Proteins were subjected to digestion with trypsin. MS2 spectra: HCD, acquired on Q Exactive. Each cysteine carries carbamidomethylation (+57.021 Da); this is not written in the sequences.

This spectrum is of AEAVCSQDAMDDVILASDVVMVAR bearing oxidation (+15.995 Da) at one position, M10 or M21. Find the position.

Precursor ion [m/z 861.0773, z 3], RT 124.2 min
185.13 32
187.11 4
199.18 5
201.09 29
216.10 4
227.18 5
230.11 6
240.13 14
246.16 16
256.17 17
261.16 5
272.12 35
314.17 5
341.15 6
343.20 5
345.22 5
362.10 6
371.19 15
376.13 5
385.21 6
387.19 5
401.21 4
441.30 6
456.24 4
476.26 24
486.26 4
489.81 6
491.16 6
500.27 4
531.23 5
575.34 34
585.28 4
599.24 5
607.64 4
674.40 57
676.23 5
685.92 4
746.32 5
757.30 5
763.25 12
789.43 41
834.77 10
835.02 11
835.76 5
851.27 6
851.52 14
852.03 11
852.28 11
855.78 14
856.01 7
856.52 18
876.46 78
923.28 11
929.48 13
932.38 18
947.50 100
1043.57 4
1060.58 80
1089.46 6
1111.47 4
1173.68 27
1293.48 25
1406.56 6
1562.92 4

The answer is M10, corresponding to AEAVCSQDAM[Oxidation]DDVILASDVVMVAR. y8 at 876.46, y9 at 947.50 and y10 at 1060.58 will fit M10 but will not fit M21.

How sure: very likely, 90%
Ions assigned: 246.16 = y2, 345.22 = y3, 476.26 = y4, 575.34 = y5, 674.40 = y6, 789.43 = y7, 876.46 = y8, 947.50 = y9, 1060.58 = y10, 1173.68 = y11, 201.09 = b2, 272.12 = b3, 371.19 = b4, 531.23 = b5, 746.32 = b7, 932.38 = b9, 929.48 = y9-H2O, 1043.57 = y10-NH3, 343.20 = a4, 185.13 = int LA, 199.18 = int IL-CO, 216.10 = int SQ, 227.18 = int IL, 314.17 = int DVV, 376.13 = int CSQ, 387.19 = int LASD, 491.16 = int CSQD